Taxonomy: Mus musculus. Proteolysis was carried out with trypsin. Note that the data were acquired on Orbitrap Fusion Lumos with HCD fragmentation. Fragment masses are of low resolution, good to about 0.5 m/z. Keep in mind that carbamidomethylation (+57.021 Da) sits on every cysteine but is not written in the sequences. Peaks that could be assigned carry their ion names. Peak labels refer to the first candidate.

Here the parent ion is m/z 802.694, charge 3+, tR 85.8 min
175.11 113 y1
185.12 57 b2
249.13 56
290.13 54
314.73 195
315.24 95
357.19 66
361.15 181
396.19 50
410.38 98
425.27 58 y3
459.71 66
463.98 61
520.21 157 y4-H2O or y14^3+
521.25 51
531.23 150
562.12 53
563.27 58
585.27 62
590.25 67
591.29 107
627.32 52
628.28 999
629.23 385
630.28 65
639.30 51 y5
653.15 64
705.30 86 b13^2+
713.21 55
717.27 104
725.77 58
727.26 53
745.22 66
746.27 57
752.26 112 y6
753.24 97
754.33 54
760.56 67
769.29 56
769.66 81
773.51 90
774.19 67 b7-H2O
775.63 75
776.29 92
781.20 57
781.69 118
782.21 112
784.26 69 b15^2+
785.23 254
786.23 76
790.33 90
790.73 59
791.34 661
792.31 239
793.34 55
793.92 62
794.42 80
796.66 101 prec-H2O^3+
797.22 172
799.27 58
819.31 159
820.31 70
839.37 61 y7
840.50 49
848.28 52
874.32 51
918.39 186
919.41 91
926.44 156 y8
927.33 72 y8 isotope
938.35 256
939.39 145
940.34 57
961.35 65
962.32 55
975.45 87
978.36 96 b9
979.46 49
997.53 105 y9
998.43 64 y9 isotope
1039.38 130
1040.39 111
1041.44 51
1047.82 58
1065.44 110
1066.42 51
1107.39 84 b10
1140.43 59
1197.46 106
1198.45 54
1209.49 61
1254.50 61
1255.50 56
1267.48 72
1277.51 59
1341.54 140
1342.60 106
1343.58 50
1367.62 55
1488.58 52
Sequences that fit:
1. SPECTGCGEESSQASSLTLHLR (prob. 90%)
Modified residues: only the fixed ones; Theoretical neutral mass: 2405.0587 Da; Bonds covered: 10 of 21; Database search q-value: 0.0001; From protein: Zinc finger protein 260 (Znf260, Q62513); Protein's organism: Mus musculus; Neutral mass: 2405.060 Da; Order not shown by the fragments: S1-P2, E3-E9, S11-Q13, T18-L19, H20-L21